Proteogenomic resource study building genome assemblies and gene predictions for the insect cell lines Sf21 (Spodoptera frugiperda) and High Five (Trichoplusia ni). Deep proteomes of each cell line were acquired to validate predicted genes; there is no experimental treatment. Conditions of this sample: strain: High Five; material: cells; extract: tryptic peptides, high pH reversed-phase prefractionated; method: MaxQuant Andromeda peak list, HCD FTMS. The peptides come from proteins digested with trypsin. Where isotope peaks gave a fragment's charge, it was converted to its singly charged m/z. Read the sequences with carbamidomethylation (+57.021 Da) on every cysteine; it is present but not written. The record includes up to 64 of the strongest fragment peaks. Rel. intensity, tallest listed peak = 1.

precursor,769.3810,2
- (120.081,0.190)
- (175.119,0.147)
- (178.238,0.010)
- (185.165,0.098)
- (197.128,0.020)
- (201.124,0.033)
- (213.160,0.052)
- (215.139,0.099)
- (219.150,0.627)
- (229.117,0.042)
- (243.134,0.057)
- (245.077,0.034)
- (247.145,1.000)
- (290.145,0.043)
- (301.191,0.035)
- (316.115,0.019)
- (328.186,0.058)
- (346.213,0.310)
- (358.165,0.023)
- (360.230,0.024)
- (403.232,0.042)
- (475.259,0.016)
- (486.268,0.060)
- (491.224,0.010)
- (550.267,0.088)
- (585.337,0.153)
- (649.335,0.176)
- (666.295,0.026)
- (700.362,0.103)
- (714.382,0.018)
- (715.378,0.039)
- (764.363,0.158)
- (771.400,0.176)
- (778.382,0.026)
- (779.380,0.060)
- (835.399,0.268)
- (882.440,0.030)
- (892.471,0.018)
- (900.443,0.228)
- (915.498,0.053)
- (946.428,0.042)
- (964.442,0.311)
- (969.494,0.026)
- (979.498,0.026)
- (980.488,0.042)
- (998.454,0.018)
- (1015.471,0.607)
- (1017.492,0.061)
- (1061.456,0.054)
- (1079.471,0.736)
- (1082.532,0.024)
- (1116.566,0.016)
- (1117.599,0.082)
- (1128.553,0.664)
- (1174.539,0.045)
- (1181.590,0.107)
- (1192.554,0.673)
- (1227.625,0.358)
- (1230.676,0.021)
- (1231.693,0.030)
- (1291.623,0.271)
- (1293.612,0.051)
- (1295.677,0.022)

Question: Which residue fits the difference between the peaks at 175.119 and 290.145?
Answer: The gap is 115.026, which matches aspartate (D), residue mass 115.027.

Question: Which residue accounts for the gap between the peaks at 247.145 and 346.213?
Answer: Here the gap is 99.068, a match for valine (V) with its residue mass of 99.068.

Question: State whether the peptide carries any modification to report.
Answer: Yep: oxidation on M10.

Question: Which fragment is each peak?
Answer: 175.119 is y1 +R, 290.145 is y2 +D, 403.232 is y3 +I, 550.267 is y4 +M[+15.9949], 649.335 is y5 +V, 764.363 is y6 +D, 835.399 is y7 +A, 964.442 is y8 +E, 1079.471 is y9 +D, 1192.554 is y10 +L, 1291.623 is y11 +V, 247.145 is b2 +VF, 346.213 is b3 +V, 486.268 is y4-CH4SO, 585.337 is y5-CH4SO, 700.362 is y6-CH4SO, 771.400 is y7-CH4SO, 900.443 is y8-CH4SO, 946.428 is y8-H2O, 1015.471 is y9-CH4SO, 1061.456 is y9-H2O, 1128.553 is y10-CH4SO, 1174.539 is y10-H2O, 1227.625 is y11-CH4SO, 219.150 is a2, 185.165 is internal VL-CO, 201.124 is internal LD-CO, 213.160 is internal VL, 229.117 is internal LD, 245.077 is internal DE, 316.115 is internal DEA, 328.186 is internal VLD, 358.165 is internal LDE, 360.230 is internal FVL, 475.259 is internal FVLD, 120.081 is immonium F

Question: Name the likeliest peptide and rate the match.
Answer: VFVLDEADVM[+15.9949]IDR [0.99]

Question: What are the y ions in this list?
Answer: y1, y2, y3, y4, y5, y6, y7, y8, y9, y10 and y11.